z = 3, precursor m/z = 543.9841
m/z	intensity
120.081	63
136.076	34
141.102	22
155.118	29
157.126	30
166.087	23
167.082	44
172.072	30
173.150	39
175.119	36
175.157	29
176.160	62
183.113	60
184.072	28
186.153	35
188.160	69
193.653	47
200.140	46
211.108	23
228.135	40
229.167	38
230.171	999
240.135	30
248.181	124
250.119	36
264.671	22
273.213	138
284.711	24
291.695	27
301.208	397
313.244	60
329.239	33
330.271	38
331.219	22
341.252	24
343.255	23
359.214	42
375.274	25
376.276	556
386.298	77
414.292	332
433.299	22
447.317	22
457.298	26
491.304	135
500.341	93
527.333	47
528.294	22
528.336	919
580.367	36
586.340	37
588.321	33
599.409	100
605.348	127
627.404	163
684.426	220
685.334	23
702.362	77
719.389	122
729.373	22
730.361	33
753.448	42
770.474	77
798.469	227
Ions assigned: 376.276 = y1+ +K(tmt), 491.304 = y2+ +D, 605.348 = y3+ +N, 719.389 = y4+ +N, 301.208 = b1+ +(tmt)-A, 414.292 = b2+ +I, 528.336 = b3+ +N, 627.404 = b4+ +V, 684.426 = b5+ +G, 798.469 = b6+ +N, 588.321 = y3-NH3+, 702.362 = y4-NH3+, 273.213 = a1+, 386.298 = a2+, 500.341 = a3+, 599.409 = a4+, 770.474 = a6+, 172.072 = internal-GN, 200.140 = internal-IN-CO, 228.135 = internal-IN, 230.171 = cleaved tag
Peptide call: (tmt)-AINVGNINNDK(tmt)
Posterior probability: 99%
Modifications: a TMT 6/10/11-plex tag on the N-terminus and a TMT 6/10/11-plex tag on K11
Molecular formula: C64[13C]8H122N18[15N]2O22
Theoretical neutral mass: 1628.9252 Da
Mass error: +3.3 ppm
Backbone bonds with an ion: 10 of 10
Taxon: Mus musculus
Measured neutral mass: 1628.930 Da
Residues whose order the peaks leave open: none

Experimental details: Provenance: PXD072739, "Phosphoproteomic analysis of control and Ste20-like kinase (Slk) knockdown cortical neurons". The sample was sourced from Mus musculus. Sample conditions: material: cultured cortical neurons; time: 14-15 days in vitro; medium: Basal Medium Eagle with B-27, FBS, glucose, L-glutamine; extract: phosphopeptide enrichment; mixed conditions: control vector (channels 126-128C) and Slk knockdown shRNA (channels 129N-131). Digestion: trypsin. Mass spectrometer Q Exactive, fragmentation HCD.